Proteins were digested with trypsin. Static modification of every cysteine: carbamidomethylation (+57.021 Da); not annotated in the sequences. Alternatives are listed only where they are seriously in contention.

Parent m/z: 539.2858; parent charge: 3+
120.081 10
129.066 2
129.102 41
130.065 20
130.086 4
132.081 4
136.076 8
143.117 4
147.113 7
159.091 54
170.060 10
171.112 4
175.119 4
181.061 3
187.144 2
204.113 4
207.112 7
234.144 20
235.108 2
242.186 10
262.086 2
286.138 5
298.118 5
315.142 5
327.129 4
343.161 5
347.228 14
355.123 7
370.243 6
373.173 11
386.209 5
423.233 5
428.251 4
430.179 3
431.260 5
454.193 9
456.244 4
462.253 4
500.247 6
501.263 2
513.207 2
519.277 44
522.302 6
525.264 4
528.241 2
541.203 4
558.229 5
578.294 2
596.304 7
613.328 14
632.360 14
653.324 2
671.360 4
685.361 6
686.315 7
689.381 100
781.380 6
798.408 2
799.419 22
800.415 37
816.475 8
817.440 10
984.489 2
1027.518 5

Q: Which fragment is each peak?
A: {"147.11": "y1", "234.14": "y2", "347.23": "y3", "462.25": "y4", "519.28": "y5", "632.36": "y6", "689.38": "y7", "817.44": "y8", "242.19": "b2", "370.24": "b3", "613.33": "b6", "984.49": "b9", "129.10": "y1-H2O", "130.09": "y1-NH3", "501.26": "y5-H2O", "800.42": "y8-NH3", "525.26": "b5-NH3", "596.30": "b6-NH3", "129.07": "internal-GA", "143.12": "internal-GL-CO", "171.11": "internal-GL", "286.14": "internal-LGD", "315.14": "internal-WQ", "343.16": "internal-GLGD", "373.17": "internal-GDLS", "159.09": "immonium W"}

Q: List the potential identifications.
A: {"LKQN(+0.98)GAWQGLGDLSK": 0.95}

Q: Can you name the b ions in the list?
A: b2, b3, b6 and b9.

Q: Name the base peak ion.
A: m/z: 689.381 | Ion: y7 | Description: the last 7 residues (GLGDLSK), charge 1+

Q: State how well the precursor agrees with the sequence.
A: The calculated m/z comes out at 539.2861, for an error of -0.6 ppm.